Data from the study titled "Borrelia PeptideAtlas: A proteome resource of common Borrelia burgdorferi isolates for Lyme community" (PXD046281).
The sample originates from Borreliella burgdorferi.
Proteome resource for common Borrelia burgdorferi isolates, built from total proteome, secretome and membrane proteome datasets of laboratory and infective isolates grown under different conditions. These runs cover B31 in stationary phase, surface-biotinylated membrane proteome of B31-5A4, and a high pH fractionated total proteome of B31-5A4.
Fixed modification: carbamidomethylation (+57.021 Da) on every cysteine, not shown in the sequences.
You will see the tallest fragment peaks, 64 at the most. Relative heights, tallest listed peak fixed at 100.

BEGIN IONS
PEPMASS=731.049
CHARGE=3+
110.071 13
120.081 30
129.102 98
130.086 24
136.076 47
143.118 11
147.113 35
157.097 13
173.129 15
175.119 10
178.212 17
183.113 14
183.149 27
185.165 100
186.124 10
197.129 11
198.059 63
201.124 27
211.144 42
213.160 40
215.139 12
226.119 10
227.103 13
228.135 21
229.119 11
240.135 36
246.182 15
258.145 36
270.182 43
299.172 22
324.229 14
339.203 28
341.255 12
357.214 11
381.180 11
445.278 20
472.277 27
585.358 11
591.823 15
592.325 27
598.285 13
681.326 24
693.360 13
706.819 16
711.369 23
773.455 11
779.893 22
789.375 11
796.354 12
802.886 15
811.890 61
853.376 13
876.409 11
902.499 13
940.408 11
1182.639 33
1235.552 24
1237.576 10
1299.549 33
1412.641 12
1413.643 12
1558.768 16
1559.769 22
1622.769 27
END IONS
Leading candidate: LVGVTVPLLGSNTSGN[Deamidated]GDKM[Oxidation]SK (confidence 0.99)
Matched intensity: 55%; Measured neutral mass: 2190.125 Da; Residues the ladder does not order: V4-V6, P7-L8, G10-T13, G17-K19, M20-S21
Identified fragments: 129.102: y1-18 | 130.086: y1-17 | 147.113: y1 | 185.165: a2 | 213.160: b2 | 240.135: internal GVT-18 | 258.145: internal GVT | 270.182: b3 | 324.229: internal PLL | 357.214: internal VGVT | 381.180: y3 | 445.278: y4-64 | 681.326: y6 | 693.360: y21^3 | 706.819: y14^2 | 779.893: y16-64^2 | 789.375: y8-64 | 796.354: y7 | 802.886: y16-18^2 | 811.890: y16^2 | 853.376: y8 | 876.409: y9-64 | 940.408: y9 | 1235.552: y13-64 | 1299.549: y13 | 1412.641: y14 | 1413.643: y14 M+1 | 1558.768: y16-64 | 1559.769: y16-64 M+1 | 1622.769: y16